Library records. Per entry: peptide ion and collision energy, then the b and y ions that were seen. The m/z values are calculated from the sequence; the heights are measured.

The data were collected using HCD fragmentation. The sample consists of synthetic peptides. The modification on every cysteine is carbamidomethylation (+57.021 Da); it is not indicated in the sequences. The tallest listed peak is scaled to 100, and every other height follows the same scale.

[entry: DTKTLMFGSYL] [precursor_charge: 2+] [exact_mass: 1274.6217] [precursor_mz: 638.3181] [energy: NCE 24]
| Peak m/z | Int. (%) | annotation |
| :-: | :-: | :-: |
| 132.102 | 60 | y1 |
| 217.082 | 10 | b2 |
| 295.165 | 100 | y2 |
| 345.177 | 5 | b3 |
| 382.197 | 7 | y3 |
| 419.212 | 6 | b7++ |
| 439.219 | 16 | y4 |
| 446.225 | 8 | b4 |
| 447.723 | 6 | b8++ |
| 491.239 | 15 | b9++ |
| 559.309 | 29 | b5 |
| 572.771 | 12 | b10++ |
| 586.287 | 41 | y5 |
| 690.349 | 44 | b6 |
| 717.328 | 18 | y6 |
| 830.412 | 4 | y7 |
| 837.417 | 35 | b7 |
| 894.439 | 20 | b8 |
| 931.459 | 5 | y8 |
| 981.471 | 71 | b9 |
| 1059.554 | 8 | y9 |
| 1144.534 | 30 | b10 |

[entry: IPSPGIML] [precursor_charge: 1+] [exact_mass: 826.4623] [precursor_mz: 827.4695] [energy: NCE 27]
| Peak m/z | Int. (%) | annotation |
| :-: | :-: | :-: |
| 211.144 | 8 | b2 |
| 452.250 | 20 | b5 |
| 530.301 | 100 | y5 |
| 565.334 | 39 | b6 |
| 617.333 | 14 | y6 |
| 696.375 | 33 | b7 |
| 714.385 | 31 | y7 |

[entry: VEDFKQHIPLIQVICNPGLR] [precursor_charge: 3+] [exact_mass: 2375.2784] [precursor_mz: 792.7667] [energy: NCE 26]
| Peak m/z | Int. (%) | annotation |
| :-: | :-: | :-: |
| 175.119 | 7 | y1 |
| 229.118 | 23 | b2 |
| 344.145 | 10 | b3 |
| 358.679 | 2 | y6++ |
| 415.221 | 7 | y7++ |
| 442.277 | 21 | y4 |
| 442.717 | 13 | b7++ |
| 464.755 | 2 | y8++ |
| 499.259 | 15 | b8++ |
| 528.785 | 8 | y9++ |
| 547.785 | 10 | b9++ |
| 556.320 | 21 | y5 |
| 585.327 | 10 | y10++ |
| 604.327 | 36 | b10++ |
| 660.869 | 35 | b11++ |
| 690.395 | 92 | y12++ |
| 716.351 | 71 | y6 |
| 724.898 | 54 | b12++ |
| 746.937 | 10 | y13++ |
| 774.433 | 54 | b13++ |
| 829.435 | 100 | y7 |
| 830.975 | 16 | b14++ |
| 879.496 | 3 | y15++ |
| 884.426 | 20 | b7 |
| 910.990 | 3 | b15++ |
| 928.503 | 60 | y8 |
| 943.543 | 3 | y16++ |
| 968.011 | 3 | b16++ |
| 997.510 | 82 | b8 |
| 1056.562 | 65 | y9 |
| 1074.591 | 9 | y18++ |
| 1094.563 | 3 | b9 |
| 1101.591 | 3 | b19++ |
| 1169.646 | 15 | y10 |
| 1207.647 | 9 | b10 |
| 1320.731 | 11 | b11 |
| 1379.783 | 21 | y12 |

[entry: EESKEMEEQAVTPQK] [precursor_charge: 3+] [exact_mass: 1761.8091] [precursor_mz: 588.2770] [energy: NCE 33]
| Peak m/z | Int. (%) | annotation |
| :-: | :-: | :-: |
| 147.113 | 8 | y1 |
| 237.140 | 1 | y4++ |
| 259.092 | 11 | b2 |
| 275.171 | 6 | y2 |
| 286.674 | 1 | y5++ |
| 372.224 | 100 | y3 |
| 473.272 | 45 | y4 |
| 474.219 | 1 | b4 |
| 496.698 | 1 | b8++ |
| 560.727 | 1 | b9++ |
| 572.340 | 30 | y5 |
| 596.245 | 1 | b10++ |
| 603.262 | 3 | b5 |
| 643.377 | 49 | y6 |
| 709.353 | 2 | y12++ |
| 734.303 | 7 | b6 |
| 752.869 | 4 | y13++ |
| 771.436 | 9 | y7 |
| 808.859 | 1 | b14++ |
| 863.345 | 5 | b7 |
| 900.479 | 4 | y8 |
| 992.388 | 5 | b8 |
| 1029.521 | 2 | y9 |
| 1120.446 | 1 | b9 |
| 1160.562 | 1 | y10 |
| 1191.483 | 1 | b10 |
| 1289.604 | 1 | y11 |

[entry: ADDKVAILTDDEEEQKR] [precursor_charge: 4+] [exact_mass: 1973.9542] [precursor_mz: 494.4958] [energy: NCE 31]
| Peak m/z | Int. (%) | annotation |
| :-: | :-: | :-: |
| 175.119 | 11 | y1 |
| 187.071 | 5 | b2 |
| 216.140 | 1 | y3++ |
| 280.661 | 1 | y4++ |
| 300.653 | 1 | b6++ |
| 302.098 | 2 | b3 |
| 303.214 | 5 | y2 |
| 345.182 | 3 | y5++ |
| 350.156 | 1 | y8+++ |
| 357.195 | 1 | b7++ |
| 383.839 | 2 | y9+++ |
| 409.704 | 10 | y6++ |
| 421.533 | 1 | y10+++ |
| 430.193 | 5 | b4 |
| 431.272 | 10 | y3 |
| 459.228 | 1 | y11+++ |
| 464.261 | 1 | b9++ |
| 467.217 | 30 | y7++ |
| 524.731 | 48 | y8++ |
| 529.262 | 13 | b5 |
| 558.628 | 1 | y14+++ |
| 560.315 | 16 | y4 |
| 575.255 | 100 | y9++ |
| 596.971 | 1 | y15+++ |
| 600.299 | 52 | b6 |
| 631.797 | 34 | y10++ |
| 635.313 | 3 | y16+++ |
| 688.339 | 4 | y11++ |
| 689.358 | 19 | y5 |
| 713.383 | 38 | b7 |
| 723.857 | 5 | y12++ |
| 773.391 | 2 | y13++ |
| 818.400 | 11 | y6 |
| 826.467 | 3 | b8 |
| 837.439 | 1 | y14++ |
| 933.427 | 13 | y7 |
| 1048.454 | 11 | y8 |
| 1149.502 | 5 | y9 |
| 1262.586 | 1 | y10 |

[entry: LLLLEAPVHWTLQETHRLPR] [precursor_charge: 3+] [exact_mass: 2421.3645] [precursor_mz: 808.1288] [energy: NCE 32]
| Peak m/z | Int. (%) | annotation |
| :-: | :-: | :-: |
| 175.119 | 9 | y1 |
| 227.175 | 74 | b2 |
| 272.172 | 5 | y2 |
| 340.259 | 30 | b3 |
| 625.852 | 6 | y10++ |
| 718.891 | 13 | y11++ |
| 787.421 | 17 | y12++ |
| 885.482 | 97 | y14++ |
| 921.000 | 65 | y15++ |
| 985.521 | 100 | y16++ |
| 1042.063 | 73 | y17++ |
| 1098.605 | 71 | y18++ |

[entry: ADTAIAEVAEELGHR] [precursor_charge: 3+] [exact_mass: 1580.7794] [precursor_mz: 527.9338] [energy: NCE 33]
| Peak m/z | Int. (%) | annotation |
| :-: | :-: | :-: |
| 156.593 | 1 | y2++ |
| 175.119 | 45 | y1 |
| 185.103 | 2 | y3++ |
| 187.071 | 71 | b2 |
| 241.645 | 5 | y4++ |
| 288.119 | 53 | b3 |
| 306.167 | 3 | y5++ |
| 312.178 | 17 | y2 |
| 359.156 | 21 | b4 |
| 369.199 | 79 | y3 |
| 370.688 | 8 | y6++ |
| 406.206 | 25 | y7++ |
| 455.741 | 33 | y8++ |
| 472.240 | 10 | b5 |
| 482.283 | 52 | y4 |
| 520.262 | 25 | y9++ |
| 543.277 | 2 | b6 |
| 555.781 | 76 | y10++ |
| 611.326 | 47 | y5 |
| 612.323 | 51 | y11++ |
| 647.841 | 14 | y12++ |
| 698.365 | 11 | y13++ |
| 740.369 | 57 | y6 |
| 811.406 | 100 | y7 |
| 910.474 | 44 | y8 |
| 1039.517 | 29 | y9 |
| 1110.554 | 41 | y10 |
| 1223.638 | 4 | y11 |

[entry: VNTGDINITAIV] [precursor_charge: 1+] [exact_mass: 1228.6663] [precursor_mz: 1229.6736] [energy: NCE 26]
| Peak m/z | Int. (%) | annotation |
| :-: | :-: | :-: |
| 487.215 | 12 | b5 |
| 600.299 | 23 | b6 |
| 630.382 | 7 | y6 |
| 714.342 | 36 | b7 |
| 827.426 | 100 | b8 |
| 928.473 | 27 | b9 |
| 999.511 | 87 | b10 |
| 1112.595 | 80 | b11 |